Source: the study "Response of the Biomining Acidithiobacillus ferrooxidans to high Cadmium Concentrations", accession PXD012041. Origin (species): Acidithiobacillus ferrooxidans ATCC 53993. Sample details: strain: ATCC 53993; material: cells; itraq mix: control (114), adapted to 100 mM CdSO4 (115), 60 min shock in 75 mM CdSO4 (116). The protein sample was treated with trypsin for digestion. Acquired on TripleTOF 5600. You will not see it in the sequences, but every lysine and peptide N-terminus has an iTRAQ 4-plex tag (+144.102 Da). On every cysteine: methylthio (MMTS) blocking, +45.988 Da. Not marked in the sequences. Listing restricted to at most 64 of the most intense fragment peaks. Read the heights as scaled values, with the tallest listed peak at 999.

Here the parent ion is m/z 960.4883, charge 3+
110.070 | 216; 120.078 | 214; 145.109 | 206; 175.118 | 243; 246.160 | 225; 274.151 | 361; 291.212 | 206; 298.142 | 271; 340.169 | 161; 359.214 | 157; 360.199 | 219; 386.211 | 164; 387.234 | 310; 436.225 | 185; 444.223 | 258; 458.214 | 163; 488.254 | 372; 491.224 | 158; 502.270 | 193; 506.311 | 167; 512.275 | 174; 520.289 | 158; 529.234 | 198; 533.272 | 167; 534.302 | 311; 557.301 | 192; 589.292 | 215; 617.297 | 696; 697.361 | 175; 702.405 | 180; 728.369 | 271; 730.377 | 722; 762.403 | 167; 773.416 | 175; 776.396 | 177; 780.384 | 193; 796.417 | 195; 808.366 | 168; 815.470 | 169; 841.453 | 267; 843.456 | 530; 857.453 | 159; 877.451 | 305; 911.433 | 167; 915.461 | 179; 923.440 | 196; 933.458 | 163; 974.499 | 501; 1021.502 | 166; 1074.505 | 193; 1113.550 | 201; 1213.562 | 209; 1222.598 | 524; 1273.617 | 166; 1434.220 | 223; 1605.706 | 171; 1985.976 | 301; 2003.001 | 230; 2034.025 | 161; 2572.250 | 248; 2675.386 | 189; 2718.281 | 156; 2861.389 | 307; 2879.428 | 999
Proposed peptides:
1. EIFIDDLRQEFVRDYVFPMFR, probability 0.90
Modifications: only the fixed ones
Elemental formula: C132[13C]3H199N32[15N]O35S
Precursor error: -5.8 ppm
Explained intensity: 24%
Bonds covered: 8 of 20
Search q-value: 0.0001
From protein: Argininosuccinate synthase (argG, A0A2W1KJF1)
Taxon: Acidithiobacillus ferrooxidans
Measured neutral mass: 2878.443 Da
Residues whose order the peaks leave open: I4-D5, L7-R13, D14-Y15, V16-F20
Annotation:
274.151  b1+
534.302  b3+
387.234  b2+
877.451  b6+
1985.976  y15-NH3+
175.118  y1+
2003.001  y15+
246.160  a1+
120.078  imm. F
1213.562  y9-NH3+
145.109  intact tag
529.234  y8-NH3++
796.417  y6+
1074.505  y8+
762.403  b5+
506.311  a3+